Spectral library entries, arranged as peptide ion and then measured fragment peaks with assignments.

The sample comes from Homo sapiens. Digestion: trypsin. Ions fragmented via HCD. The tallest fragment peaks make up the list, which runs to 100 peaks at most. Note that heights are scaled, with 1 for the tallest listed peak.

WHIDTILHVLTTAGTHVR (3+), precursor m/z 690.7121
```text
101.071 : 0.04
102.056 : 0.06
110.072 : 1.00 [immonium H]
115.131 : 0.03
120.081 : 0.51
127.693 : 0.04
129.102 : 0.23
130.065 : 0.18
133.128 : 0.06
136.076 : 0.25
137.116 : 0.06
141.102 : 0.08
147.113 : 0.08
157.097 : 0.06
159.092 : 0.25 [immonium W]
166.061 : 0.05
169.097 : 0.07
170.059 : 0.05
173.129 : 0.06
175.120 : 0.09 [y1]
185.128 : 0.04
185.164 : 0.07
195.113 : 0.05
199.108 : 0.07
199.181 : 0.05
200.139 : 0.06
201.122 : 0.04
215.139 : 0.05 [internal-TI]
224.118 : 0.07
227.103 : 0.09
237.134 : 0.05 [internal-HV]
260.197 : 0.20
269.161 : 0.04
269.659 : 0.04
286.672 : 0.05
294.181 : 0.05
296.152 : 0.07 [a2]
307.119 : 0.20
309.197 : 0.04
311.211 : 0.05
324.146 : 0.90 [b2]
355.162 : 0.05
415.728 : 0.08
427.232 : 0.06
437.230 : 0.17 [b3]
443.255 : 0.07
465.266 : 0.09
468.248 : 0.05
471.268 : 0.17
471.771 : 0.35
474.295 : 0.07
500.257 : 0.23
508.770 : 0.65 [b8^2]
519.327 : 0.17
537.315 : 0.08
540.315 : 0.18
549.792 : 0.07
558.302 : 0.35 [b9^2]
558.805 : 0.39 [b9^2 iso1]
569.314 : 0.28 [y5]
573.572 : 0.07
573.664 : 0.14
587.375 : 0.05
596.333 : 0.09 [y11^2]
614.842 : 0.19 [b10^2]
628.689 : 0.18 [y17^3]
629.354 : 0.21
637.356 : 0.05
640.352 : 0.24 [y6]
647.846 : 0.06
653.380 : 0.06
656.358 : 0.07 [b11-H2O^2]
656.870 : 0.06
665.372 : 0.07 [b11^2]
679.374 : 0.18
682.355 : 0.05
685.043 : 0.32 [p-NH3^3]
687.422 : 0.34
696.361 : 0.06
698.394 : 0.05
741.399 : 0.36 [y7]
760.438 : 0.07
773.369 : 0.06
792.457 : 0.07
800.502 : 0.28
817.445 : 0.22 [y15^2]
842.448 : 0.67 [y8]
844.467 : 0.09
856.464 : 0.07
865.474 : 0.08 [y16-NH3^2]
873.996 : 0.57 [y16^2]
879.465 : 0.27 [b7]
941.530 : 0.34
942.522 : 0.36 [y17^2]
944.514 : 0.08
955.531 : 0.79 [y9]
1054.603 : 0.34 [y10]
1069.584 : 0.07
1191.640 : 0.07
1415.758 : 0.07
```
Match confidence: 0.99

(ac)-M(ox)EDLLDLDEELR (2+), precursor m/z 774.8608
```text
129.102 : 0.03
148.043 : 0.02
158.092 : 0.01 [y1-NH3]
162.058 : 0.06 [a1]
175.119 : 0.10 [y1]
190.053 : 1.00 [b1]
192.048 : 0.02
199.071 : 0.01
201.123 : 0.02 [internal-DL-CO]
217.082 : 0.02 [internal-ED-CO]
227.066 : 0.02 [internal-ED-H2O]
229.118 : 0.03 [internal-DL]
245.077 : 0.10 [internal-ED]
255.097 : 0.04 [b2-CH4SO]
271.176 : 0.01 [y2-NH3]
288.203 : 0.14 [y2]
294.145 : 0.02
312.155 : 0.02
319.095 : 0.05 [b2]
330.166 : 0.02
340.150 : 0.04 [internal-EDL-H2O]
342.202 : 0.02 [internal-DLL]
352.113 : 0.02
358.160 : 0.11 [internal-EDL]
370.124 : 0.07 [b3-CH4SO]
374.119 : 0.01 [internal-DEE]
406.126 : 0.01 [a3]
407.230 : 0.01
416.112 : 0.05 [b3-H2O]
417.245 : 0.08 [y3]
425.240 : 0.03
434.122 : 0.74 [b3]
436.123 : 0.03
453.234 : 0.02
457.229 : 0.02 [internal-DLLD]
471.245 : 0.01 [internal-EDLL]
483.207 : 0.02 [b4-CH4SO]
501.200 : 0.01
519.212 : 0.04 [a4]
528.276 : 0.03 [y4-H2O]
529.195 : 0.02 [b4-H2O]
546.288 : 0.20 [y4]
547.206 : 0.23 [b4]
549.206 : 0.01
568.260 : 0.02
586.271 : 0.03
602.229 : 0.01
614.282 : 0.01
643.298 : 0.01 [y5-H2O]
644.291 : 0.02 [y5-NH3]
660.290 : 0.03 [b5]
661.314 : 0.25 [y5]
733.854 : 0.02
742.858 : 0.02 [p-CH4SO^2]
871.413 : 0.02 [y7-H2O]
872.404 : 0.03 [y7-NH3]
889.425 : 0.72 [y7]
984.498 : 0.02 [y8-H2O]
1002.510 : 0.54 [y8]
1012.496 : 0.01
1115.594 : 0.16 [y9]
1230.621 : 0.10 [y10]
1341.655 : 0.04 [y11-H2O]
1359.663 : 0.15 [y11]
```
Match confidence: 0.99

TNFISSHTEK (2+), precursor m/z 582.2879
```text
120.081 : 0.08 [immonium F]
129.066 : 0.07
130.087 : 0.02 [y1-NH3]
131.663 : 0.02
145.335 : 0.02
147.113 : 0.05 [y1]
149.208 : 0.02
158.081 : 0.02
171.076 : 0.08
179.958 : 0.03
181.060 : 0.03
188.104 : 0.05 [a2]
198.088 : 0.03 [b2-H2O]
216.097 : 0.86 [b2]
233.165 : 0.04 [internal-FI-CO]
244.441 : 0.03
261.160 : 0.03 [internal-FI]
280.544 : 0.03
335.170 : 0.03 [a3]
349.687 : 0.03
363.165 : 0.32 [b3]
377.201 : 0.07 [y3]
397.236 : 0.03
431.229 : 0.21
474.744 : 0.04 [y8^2]
514.258 : 0.15 [y4]
542.222 : 0.05
573.271 : 0.06
601.296 : 0.15 [y5]
670.313 : 0.07 [y6-H2O]
688.325 : 1.00 [y6]
801.407 : 0.67 [y7]
802.421 : 0.28
930.471 : 0.12 [y8-H2O]
948.474 : 0.61 [y8]
1190.185 : 0.05
```
Match confidence: 0.99